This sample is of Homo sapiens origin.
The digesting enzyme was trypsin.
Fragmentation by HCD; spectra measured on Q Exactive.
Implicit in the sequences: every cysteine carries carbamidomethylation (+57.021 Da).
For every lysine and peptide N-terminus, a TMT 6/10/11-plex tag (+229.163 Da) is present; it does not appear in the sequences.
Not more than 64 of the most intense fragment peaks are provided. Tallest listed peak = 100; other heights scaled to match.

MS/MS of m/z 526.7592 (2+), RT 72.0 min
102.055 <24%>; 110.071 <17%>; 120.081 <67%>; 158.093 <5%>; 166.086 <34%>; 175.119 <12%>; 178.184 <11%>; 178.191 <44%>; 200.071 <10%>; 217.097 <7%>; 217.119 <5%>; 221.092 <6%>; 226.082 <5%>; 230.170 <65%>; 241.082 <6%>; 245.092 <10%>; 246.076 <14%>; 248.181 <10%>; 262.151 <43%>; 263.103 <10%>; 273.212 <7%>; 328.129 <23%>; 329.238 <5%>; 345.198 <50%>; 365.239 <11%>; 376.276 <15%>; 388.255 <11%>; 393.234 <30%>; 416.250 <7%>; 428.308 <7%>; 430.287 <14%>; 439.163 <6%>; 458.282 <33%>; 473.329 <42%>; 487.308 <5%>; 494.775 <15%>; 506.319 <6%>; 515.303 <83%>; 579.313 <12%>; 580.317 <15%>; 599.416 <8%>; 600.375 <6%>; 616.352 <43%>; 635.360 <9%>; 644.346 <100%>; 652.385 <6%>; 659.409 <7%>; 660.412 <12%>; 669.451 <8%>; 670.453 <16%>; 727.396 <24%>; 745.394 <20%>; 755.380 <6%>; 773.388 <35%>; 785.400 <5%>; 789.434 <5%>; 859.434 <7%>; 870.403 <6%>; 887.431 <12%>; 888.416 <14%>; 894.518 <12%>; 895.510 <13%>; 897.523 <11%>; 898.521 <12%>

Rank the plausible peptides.
DLGEENF (very high)

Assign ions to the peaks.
[(166.086, "y1"), (345.198, "b1"), (458.282, "b2"), (515.303, "b3"), (644.346, "b4"), (773.388, "b5"), (887.431, "b6"), (263.103, "y2-NH3"), (755.380, "b5-H2O"), (870.403, "b6-NH3"), (430.287, "a2"), (487.308, "a3"), (616.352, "a4"), (745.394, "a5"), (859.434, "a6"), (102.055, "Imm-E"), (120.081, "Imm-F"), (230.170, "intact tag")]

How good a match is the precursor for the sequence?
The computed m/z is 526.7585; the error is therefore +1.3 ppm.

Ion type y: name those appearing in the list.
y1.

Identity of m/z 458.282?
The ion b2 accounts for m/z 458.282: the first 2 residues (DL), charge 1+.